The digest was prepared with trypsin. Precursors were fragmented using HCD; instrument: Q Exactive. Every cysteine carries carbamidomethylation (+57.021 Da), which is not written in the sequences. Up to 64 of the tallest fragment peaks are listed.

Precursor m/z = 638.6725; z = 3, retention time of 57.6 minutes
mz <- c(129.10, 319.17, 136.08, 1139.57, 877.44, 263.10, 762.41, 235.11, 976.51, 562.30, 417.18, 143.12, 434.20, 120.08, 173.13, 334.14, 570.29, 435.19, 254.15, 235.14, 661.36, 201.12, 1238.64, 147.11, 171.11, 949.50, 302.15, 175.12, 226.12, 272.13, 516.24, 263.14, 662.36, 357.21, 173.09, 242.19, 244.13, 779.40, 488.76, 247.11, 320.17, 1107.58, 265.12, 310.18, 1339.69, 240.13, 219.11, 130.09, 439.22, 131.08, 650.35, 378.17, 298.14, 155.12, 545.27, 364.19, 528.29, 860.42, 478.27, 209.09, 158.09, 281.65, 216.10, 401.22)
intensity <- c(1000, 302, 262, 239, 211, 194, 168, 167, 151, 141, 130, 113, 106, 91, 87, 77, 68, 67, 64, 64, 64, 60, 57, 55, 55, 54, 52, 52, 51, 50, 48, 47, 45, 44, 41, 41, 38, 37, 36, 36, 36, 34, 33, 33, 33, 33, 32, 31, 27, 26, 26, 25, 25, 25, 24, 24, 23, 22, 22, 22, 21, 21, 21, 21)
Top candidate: IKDFATVYVDTVKDSGR
Confidence in the match: very strong
PTMs: none; Precursor error: +3.3 ppm; Matched intensity: 63%; Bonds covered: 13 of 16; Residues whose order the peaks leave open: I1-K2, F4-A5, S15-G16
Assigned peaks: 175.12 = y1 | 319.17 = y3 | 434.20 = y4 | 562.30 = y5 | 281.65 = y5++ | 661.36 = y6 | 762.41 = y7 | 877.44 = y8 | 439.22 = y8++ | 976.51 = y9 | 488.76 = y9++ | 1139.57 = y10 | 570.29 = y10++ | 1238.64 = y11 | 1339.69 = y12 | 779.40 = y14++ | 242.19 = b2 | 357.21 = b3 | 158.09 = y1-NH3 | 302.15 = y3-NH3 | 417.18 = y4-NH3 | 209.09 = y4-NH3++ | 545.27 = y5-NH3 | 860.42 = y8-NH3 | 244.13 = b4-NH3++ | 173.09 = internal-AT | 173.13 = internal-TV-CO | 201.12 = internal-TV | 219.11 = internal-FA | 235.11 = internal-DF-CO | 235.14 = internal-VY-CO | 263.10 = internal-DF | 263.14 = internal-VY | 334.14 = internal-DFA | 364.19 = internal-TVY | 378.17 = internal-YVD | 435.19 = internal-DFAT | 120.08 = Imm-F | 136.08 = Imm-Y